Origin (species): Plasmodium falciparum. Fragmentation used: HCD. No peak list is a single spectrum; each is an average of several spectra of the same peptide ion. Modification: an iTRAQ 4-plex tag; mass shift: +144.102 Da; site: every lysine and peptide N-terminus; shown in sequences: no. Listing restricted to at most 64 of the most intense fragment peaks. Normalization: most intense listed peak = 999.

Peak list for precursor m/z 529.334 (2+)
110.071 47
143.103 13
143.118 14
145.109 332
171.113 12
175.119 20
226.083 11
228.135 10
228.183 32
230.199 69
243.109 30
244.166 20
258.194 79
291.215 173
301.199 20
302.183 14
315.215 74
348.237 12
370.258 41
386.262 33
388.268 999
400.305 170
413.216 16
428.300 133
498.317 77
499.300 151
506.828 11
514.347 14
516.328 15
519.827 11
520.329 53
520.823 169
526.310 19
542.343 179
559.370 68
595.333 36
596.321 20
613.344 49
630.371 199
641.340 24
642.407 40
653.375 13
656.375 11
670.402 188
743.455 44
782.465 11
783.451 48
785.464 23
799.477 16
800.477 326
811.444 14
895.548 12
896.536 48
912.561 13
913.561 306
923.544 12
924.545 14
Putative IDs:
#1 IGINQPK	99%
Modified residues: only the fixed ones
Theoretical neutral mass: 1056.6535 Da
Order taken from the database: none
Ions assigned:
| m/z | ion |
|---|---|
| 388.27 | y2 |
| 145.11 | cleaved tag |
| 800.48 | y6 |
| 630.37 | y4 |
| 670.40 | b5 |
| 542.34 | b4 |
| 291.22 | y1 |
| 400.31 | a3 |
| 520.82 | precursor-NH3^2+ |
| 499.30 | y3-NH3 |
| 428.30 | b3 |
| 258.19 | b1 |
| 498.32 | y3-H2O |
| 315.22 | b2 |
| 230.20 | a1 |
| 520.33 | precursor-H2O^2+ |
| 613.34 | y4-NH3 |
| 783.45 | y6-NH3 |
| 743.46 | y5 |
| 370.26 | y2-H2O |
| 642.41 | a5 |
| 243.11 | int NQ |
| 413.22 | int GINQ |
| 516.33 | y3 |
| 143.12 | int GI-CO |
| 514.35 | a4 |
| 653.38 | b5-NH3 |
| 171.11 | int GI |
| 228.14 | int IN |